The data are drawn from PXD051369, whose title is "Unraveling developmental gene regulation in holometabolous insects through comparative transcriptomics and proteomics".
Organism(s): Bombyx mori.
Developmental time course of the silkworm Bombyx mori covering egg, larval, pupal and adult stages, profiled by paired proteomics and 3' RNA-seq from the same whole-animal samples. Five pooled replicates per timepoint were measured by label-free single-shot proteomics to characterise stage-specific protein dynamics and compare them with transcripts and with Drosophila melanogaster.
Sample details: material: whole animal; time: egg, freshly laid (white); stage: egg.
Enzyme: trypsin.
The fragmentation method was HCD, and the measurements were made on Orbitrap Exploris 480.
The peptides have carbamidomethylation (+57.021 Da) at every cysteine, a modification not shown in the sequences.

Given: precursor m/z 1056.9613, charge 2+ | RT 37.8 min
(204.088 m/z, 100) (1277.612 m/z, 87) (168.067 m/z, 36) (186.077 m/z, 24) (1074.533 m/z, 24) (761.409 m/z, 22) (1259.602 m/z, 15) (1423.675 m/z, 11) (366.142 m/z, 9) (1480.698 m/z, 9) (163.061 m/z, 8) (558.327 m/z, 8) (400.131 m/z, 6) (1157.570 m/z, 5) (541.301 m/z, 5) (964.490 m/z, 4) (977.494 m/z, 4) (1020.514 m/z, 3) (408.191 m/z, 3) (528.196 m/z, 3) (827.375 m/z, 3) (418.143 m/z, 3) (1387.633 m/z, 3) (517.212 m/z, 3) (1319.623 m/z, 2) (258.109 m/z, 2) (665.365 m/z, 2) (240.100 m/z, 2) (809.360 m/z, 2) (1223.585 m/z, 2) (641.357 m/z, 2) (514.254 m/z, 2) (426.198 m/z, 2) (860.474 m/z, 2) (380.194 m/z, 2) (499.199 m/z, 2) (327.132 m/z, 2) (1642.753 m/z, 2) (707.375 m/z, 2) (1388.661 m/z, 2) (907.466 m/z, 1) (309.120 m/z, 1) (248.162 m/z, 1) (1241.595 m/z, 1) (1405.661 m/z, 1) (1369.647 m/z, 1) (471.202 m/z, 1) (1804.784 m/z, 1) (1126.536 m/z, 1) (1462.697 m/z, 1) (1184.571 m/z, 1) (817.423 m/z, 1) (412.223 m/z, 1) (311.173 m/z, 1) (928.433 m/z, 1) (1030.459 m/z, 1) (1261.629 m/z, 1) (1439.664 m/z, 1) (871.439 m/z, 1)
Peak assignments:
  168.067 oxonium HexNAc-2H2O
  186.077 oxonium HexNAc-H2O
  204.088 oxonium HexNAc
  240.100 b2-H2O
  248.162 y2
  258.109 b2
  311.173 internal-VPN
  366.142 oxonium HexHexNAc
  400.131 b3-H2O
  412.223 internal-PNVT
  418.143 b3
  471.202 internal-CVPN
  499.199 b4-H2O
  517.212 b4
  528.196 oxonium Hex2HexNAc
  541.301 y5-NH3
  558.327 y5
  809.360 b7-H2O
  817.423 y7
  827.375 b7
  928.433 b8
  1074.533 Y0
  1277.612 Y1
  1423.675 Y1+Fuc
  1480.698 Y2
  1642.753 Y3
  1804.784 Y4
Match: EQCVPNVTK plus an N-glycan near 1038 Da; its composition is open
Reliability: fairly confident
Other contenders: none close
Measured neutral mass: 2111.908 Da